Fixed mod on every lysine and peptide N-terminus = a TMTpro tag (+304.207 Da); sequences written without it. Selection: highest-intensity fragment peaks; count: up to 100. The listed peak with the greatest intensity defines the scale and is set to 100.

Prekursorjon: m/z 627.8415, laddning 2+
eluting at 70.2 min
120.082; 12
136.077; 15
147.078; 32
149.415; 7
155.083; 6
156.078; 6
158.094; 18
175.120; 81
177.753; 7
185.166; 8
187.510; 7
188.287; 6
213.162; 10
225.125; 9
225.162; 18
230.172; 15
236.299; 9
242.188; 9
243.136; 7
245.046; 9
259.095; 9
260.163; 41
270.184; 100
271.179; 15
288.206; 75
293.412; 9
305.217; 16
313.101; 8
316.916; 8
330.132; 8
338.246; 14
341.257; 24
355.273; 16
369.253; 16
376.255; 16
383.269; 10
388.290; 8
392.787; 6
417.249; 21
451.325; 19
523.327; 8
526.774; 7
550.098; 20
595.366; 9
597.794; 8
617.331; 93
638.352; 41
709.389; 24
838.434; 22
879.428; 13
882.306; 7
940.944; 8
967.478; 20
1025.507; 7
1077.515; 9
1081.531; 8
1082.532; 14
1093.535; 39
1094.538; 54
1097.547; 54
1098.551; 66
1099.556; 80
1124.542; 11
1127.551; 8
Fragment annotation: y1 175.12 | y2 288.21 | y3 417.25 | y5 617.33 | y7 879.43 | b1 376.26 | b2 523.33 | b3 638.35 | b4 709.39 | b5 838.43 | b6 967.48 | y1-NH3 158.09 | y2-NH3 271.18 | internal AEE 330.13 | F immonium 120.08 | cleaved tag 305.22
Peptide call: AFDAEELR
Chance of being right: 99%
Chemical formula: C49[13C]7H88N12[15N]2O18 | Error: +8.6 ppm | Share of listed intensity explained: 36%

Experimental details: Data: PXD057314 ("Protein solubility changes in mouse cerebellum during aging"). Organism(s): Mus musculus. Sample details: run type: fraction series; material: cerebellum; fraction: 42. The enzyme used for digestion was trypsin. Acquisition: HCD on Orbitrap Exploris 480.